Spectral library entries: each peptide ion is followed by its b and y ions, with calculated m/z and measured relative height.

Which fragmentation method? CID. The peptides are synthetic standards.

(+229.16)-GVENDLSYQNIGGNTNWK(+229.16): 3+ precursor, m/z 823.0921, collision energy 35
376.276 45 y1
515.303 9 b3
559.811 9 y8^2
562.355 27 y2
676.398 45 y3
680.862 18 y10^2
744.373 18 b5
762.394 9 y11^2
777.446 27 y4
805.910 36 y12^2
857.457 36 b6
891.489 9 y5
944.489 36 b7
948.510 18 y6
1005.531 100 y7
1107.552 27 b8
1118.616 9 y8
1235.611 9 b9
1349.653 9 b10
1462.738 9 b11

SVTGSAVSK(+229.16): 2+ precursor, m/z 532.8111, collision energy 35
187.108 1 b2
288.155 3 b3
317.210 2 y4^2
345.177 1 b4
360.726 2 y5^2
376.276 49 y1
389.237 2 y6^2
432.209 7 b5
439.761 41 y7^2
463.308 100 y2
489.295 4 y8^2
503.246 28 b6
562.376 52 y3
602.314 31 b7
633.413 17 y4
689.346 17 b8
720.445 9 y5
777.467 9 y6
878.514 5 y7

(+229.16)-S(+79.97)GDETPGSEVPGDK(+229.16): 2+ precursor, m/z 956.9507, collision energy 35
376.276 51 y1
397.169 8 b1
491.303 4 y2
509.274 2 y8^2
548.324 4 y3
557.801 2 y9^2
569.217 22 b3
645.377 100 y4
672.846 3 y11^2
698.260 18 b4
730.359 6 y12^2
744.445 20 y5
758.870 2 y13^2
799.307 13 b5
873.488 11 y6
896.360 11 b6
960.520 3 y7
1017.541 9 y8
1114.594 71 y9
1169.456 6 b9
1215.642 20 y10
1268.525 39 b10
1344.684 16 y11
1422.599 2 b12
1516.733 9 y13
1537.626 14 b13

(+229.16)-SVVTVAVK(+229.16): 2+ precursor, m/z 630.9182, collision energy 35
317.202 39 b1
376.276 81 y1
416.271 65 b2
475.344 55 y2
515.339 75 b3
546.381 97 y3
616.387 54 b4
645.450 40 y4
715.455 49 b5
746.497 100 y5
786.492 68 b6
845.566 74 y6
885.561 42 b7
944.634 27 y7

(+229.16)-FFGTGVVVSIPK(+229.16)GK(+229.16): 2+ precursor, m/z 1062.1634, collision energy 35
376.276 7 y1
377.239 5 b1
433.297 3 y2
524.307 4 b2
581.328 5 b3
593.900 2 y7^2
643.434 1 y8^2
682.376 7 b4
721.479 3 y10^2
739.398 14 b5
772.003 1 y11^2
790.555 3 y3
800.514 4 y12^2
838.466 27 b6
846.018 3 b12^2
874.529 12 b13^2
887.608 100 y4
937.534 29 b7
1000.692 12 y5
1036.603 26 b8
1087.724 27 y6
1123.635 15 b9
1186.792 18 y7
1236.719 6 b10
1285.861 19 y8
1384.929 3 y9
1441.951 6 y10
1542.998 2 y11
1600.020 6 y12
1691.030 2 b12
1747.088 4 y13
1748.051 4 b13

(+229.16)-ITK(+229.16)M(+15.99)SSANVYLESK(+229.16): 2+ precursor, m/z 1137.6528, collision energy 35
343.254 8 b1
376.276 26 y1
444.302 8 b2
463.308 100 y2
592.350 51 y3
654.373 3 b8^2
703.908 13 b9^2
705.434 72 y4
785.439 10 b10^2
801.560 46 b3
841.981 13 b11^2
868.498 97 y5
906.503 26 b12^2
916.005 28 y12^2
948.595 21 b4
950.018 21 b13^2
966.529 72 y13^2
967.566 26 y6
1035.627 10 b5
1081.609 59 y7
1122.659 10 b6
1152.646 31 y8
1193.696 26 b7
1239.678 33 y9
1307.739 18 b8
1326.710 49 y10
1406.808 51 b9
1473.746 26 y11
1569.871 38 b10
1682.955 28 b11
1811.998 74 b12
1831.004 10 y12
1899.030 31 b13
1932.051 28 y13

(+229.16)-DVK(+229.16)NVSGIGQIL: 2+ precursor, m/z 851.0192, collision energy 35
345.197 5 b1
444.266 2 b2
551.337 5 b6^2
579.848 18 b7^2
636.390 22 b8^2
664.901 19 b9^2
687.404 1 y7
728.930 100 b10^2
785.472 46 b11^2
786.472 23 y8
801.523 3 b3
915.566 4 b4
1014.635 7 b5
1101.667 5 b6
1158.688 3 b7
1257.773 2 y10
1271.772 5 b8
1328.794 3 b9
1356.841 4 y11
1456.852 1 b10

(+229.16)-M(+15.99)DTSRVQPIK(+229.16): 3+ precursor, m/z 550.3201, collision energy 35
376.276 2 y1
492.233 2 b2
528.840 100 y7^2
532.274 1 b7^2
579.364 6 y8^2
586.413 2 y3
637.342 2 b9^2
714.471 3 y4

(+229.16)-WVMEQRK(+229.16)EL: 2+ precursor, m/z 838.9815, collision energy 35
387.755 1 y4^2
416.250 29 b1
515.318 16 b2
516.306 4 y6^2
581.826 3 y7^2
618.402 13 y3
631.360 2 y8^2
646.358 13 b3
708.913 20 b7^2
773.434 100 b8^2
774.503 36 y4
775.401 65 b4
902.562 31 y5
903.460 17 b5
1031.605 7 y6
1059.561 8 b6
1162.645 15 y7
1261.714 18 y8

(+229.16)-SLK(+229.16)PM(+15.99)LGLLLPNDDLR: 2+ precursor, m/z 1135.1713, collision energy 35
403.230 14 y3
729.353 43 y6
787.544 57 b3
842.437 14 y7
977.074 7 y15^2
1068.605 7 y9
1125.626 100 y10
1427.906 14 b9
1482.798 36 y13
1540.990 36 b10
1867.113 21 b13
1982.140 50 b14

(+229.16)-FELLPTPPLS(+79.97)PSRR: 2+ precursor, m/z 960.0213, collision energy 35
331.220 1 y2
377.239 8 b1
495.250 1 y8^2
506.281 28 b2
515.305 17 y4
545.774 2 y9^2
594.300 1 y10^2
619.365 46 b3
650.842 1 y11^2
682.303 4 y5
707.384 2 y12^2
732.449 100 b4
771.906 24 y13^2
795.387 4 y6
829.502 21 b5
872.965 11 b13^2
892.440 17 y7
930.550 52 b6
989.493 30 y8
1027.603 2 b7
1090.541 17 y9
1187.593 59 y10
1237.739 5 b9
1300.677 9 y11
1413.761 7 y12
1542.804 4 y13
1744.924 9 b13

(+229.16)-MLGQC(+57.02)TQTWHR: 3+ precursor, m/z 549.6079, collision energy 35
175.119 27 y1
249.632 8 y3^2
300.156 6 y4^2
312.178 27 y2
361.211 15 b1
364.185 27 y5^2
414.709 19 y6^2
474.295 42 b2
494.725 46 y7^2
498.257 54 y3
531.316 65 b3
558.754 13 y8^2
587.265 94 y9^2
599.305 94 y4
643.807 19 y10^2
659.375 100 b4
727.363 62 y5
736.852 58 b10^2
819.405 25 b5
828.411 38 y6
920.453 13 b6
988.442 17 y7
1048.512 6 b7
1149.559 6 b8
1335.639 4 b9